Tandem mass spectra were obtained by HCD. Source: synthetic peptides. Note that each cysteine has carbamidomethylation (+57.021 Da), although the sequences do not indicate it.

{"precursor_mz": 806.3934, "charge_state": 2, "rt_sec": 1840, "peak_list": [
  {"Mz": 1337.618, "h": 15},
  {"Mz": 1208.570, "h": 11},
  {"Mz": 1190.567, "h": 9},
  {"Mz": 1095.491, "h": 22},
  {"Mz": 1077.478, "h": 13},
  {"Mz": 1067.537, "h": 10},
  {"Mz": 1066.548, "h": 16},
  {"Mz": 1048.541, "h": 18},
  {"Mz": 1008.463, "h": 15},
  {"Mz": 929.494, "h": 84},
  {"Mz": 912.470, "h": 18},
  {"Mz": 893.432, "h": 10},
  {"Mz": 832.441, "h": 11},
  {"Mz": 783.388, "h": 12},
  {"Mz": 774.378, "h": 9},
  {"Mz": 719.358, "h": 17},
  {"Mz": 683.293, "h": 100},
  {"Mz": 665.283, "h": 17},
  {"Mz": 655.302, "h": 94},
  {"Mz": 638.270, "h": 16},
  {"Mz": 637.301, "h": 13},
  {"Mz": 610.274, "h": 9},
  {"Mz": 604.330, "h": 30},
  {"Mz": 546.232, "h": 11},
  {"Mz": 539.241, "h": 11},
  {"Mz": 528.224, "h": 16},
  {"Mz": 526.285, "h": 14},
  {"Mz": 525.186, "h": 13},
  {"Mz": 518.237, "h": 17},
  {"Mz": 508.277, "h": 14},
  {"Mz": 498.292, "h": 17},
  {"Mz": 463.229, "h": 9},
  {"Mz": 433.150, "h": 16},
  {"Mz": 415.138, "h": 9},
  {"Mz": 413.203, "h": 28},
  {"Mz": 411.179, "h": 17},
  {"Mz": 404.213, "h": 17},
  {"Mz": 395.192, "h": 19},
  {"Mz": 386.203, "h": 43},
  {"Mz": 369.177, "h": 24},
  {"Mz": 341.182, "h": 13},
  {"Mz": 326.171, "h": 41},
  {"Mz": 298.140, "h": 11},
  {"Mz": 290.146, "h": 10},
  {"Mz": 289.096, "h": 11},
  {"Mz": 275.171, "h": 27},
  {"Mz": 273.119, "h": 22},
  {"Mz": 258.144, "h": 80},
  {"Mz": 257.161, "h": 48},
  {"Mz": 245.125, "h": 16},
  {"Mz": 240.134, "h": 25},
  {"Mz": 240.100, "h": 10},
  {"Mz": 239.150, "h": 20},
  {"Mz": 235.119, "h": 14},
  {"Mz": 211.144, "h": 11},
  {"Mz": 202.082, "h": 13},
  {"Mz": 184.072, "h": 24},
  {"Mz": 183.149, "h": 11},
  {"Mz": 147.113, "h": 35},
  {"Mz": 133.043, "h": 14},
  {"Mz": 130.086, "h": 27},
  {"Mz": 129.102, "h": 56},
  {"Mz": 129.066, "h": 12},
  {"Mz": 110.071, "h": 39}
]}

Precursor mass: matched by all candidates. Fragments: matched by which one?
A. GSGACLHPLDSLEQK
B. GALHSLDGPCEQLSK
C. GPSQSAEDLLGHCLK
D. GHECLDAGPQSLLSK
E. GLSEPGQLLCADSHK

Option A. Series b and y, matched ions: 18 for A, 4 for B, 1 for C, 2 for D and 2 for E.

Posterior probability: 0.99
Ions assigned: b_7 at 683.293, a_7 at 655.302, y_8 at 929.494, y_2-NH3 at 258.144, y_1-H2O at 129.102, y_2-H2O at 257.161, y_3-H2O at 386.203, int(PLD) at 326.171, imm. H at 110.071, y_1 at 147.113, y_5 at 604.330, int(PLDS) at 413.203, y_2 at 275.171, y_1-NH3 at 130.086, b_3-H2O at 184.072, b_11 at 1095.491, b_4 at 273.119, y_9-H2O at 1048.541, y_8-NH3 at 912.470, y_3 at 404.213, b_7-H2O at 665.283, y_6 at 719.358, a_6 at 518.237, int(CLH) at 411.179, y_9 at 1066.548, b_5 at 433.150, a_4 at 245.125, b_6-H2O at 528.224, b_13 at 1337.618, b_10 at 1008.463, imm. C(cam) at 133.043, int(HP) at 235.119, int(PLDSL) at 526.285, b_11-H2O at 1077.478, b_3 at 202.082, int(GA) at 129.066, int(GAC) at 289.096, b_6 at 546.232, int(PL-CO) at 183.149, b_11-H2O^2 at 539.241, int(PL) at 211.144, y_7 at 832.441, b_12 at 1208.570, b_9 at 893.432, int(HPLD) at 463.229, b_5-H2O at 415.138, b_12-H2O at 1190.567